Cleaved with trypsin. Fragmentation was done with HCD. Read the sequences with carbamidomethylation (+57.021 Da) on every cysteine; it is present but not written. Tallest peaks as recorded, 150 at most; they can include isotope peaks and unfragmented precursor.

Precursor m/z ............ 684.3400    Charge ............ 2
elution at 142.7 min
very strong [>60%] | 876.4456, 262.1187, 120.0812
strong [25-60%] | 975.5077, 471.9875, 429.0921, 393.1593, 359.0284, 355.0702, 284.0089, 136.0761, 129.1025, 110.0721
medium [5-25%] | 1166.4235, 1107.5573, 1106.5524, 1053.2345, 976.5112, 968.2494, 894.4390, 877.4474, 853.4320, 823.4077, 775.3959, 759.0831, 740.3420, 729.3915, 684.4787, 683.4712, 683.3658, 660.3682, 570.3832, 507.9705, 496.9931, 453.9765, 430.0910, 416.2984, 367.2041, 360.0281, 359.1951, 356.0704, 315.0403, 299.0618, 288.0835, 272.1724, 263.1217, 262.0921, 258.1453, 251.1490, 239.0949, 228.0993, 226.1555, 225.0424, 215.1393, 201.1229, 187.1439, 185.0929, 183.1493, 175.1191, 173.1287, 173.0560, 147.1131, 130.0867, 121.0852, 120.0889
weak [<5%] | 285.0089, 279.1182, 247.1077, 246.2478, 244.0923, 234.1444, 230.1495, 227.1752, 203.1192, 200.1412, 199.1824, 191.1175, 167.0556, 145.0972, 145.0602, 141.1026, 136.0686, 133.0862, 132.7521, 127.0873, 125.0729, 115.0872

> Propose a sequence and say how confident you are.
[Carbamyl]-AFMVTDEDIRK
Est. probability: 90%

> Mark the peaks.
y1+ +K	147.1131
y3+ +IR	416.2984
y5+ +ED	660.3682
y6+ +D	775.3959
y7+ +T	876.4456
y8+ +V	975.5077
y9+ +M	1106.5524
b2+ +[Carbamyl]-AF	262.1187
b3+ +M	393.1593
y1-H2O+	129.1025
y1-NH3+	130.0867
immonium F	120.0812
immonium F isotope	121.0852
b2+ isotope	263.1217
y7+ isotope	877.4474
y8+ isotope	976.5112
y9+ isotope	1107.5573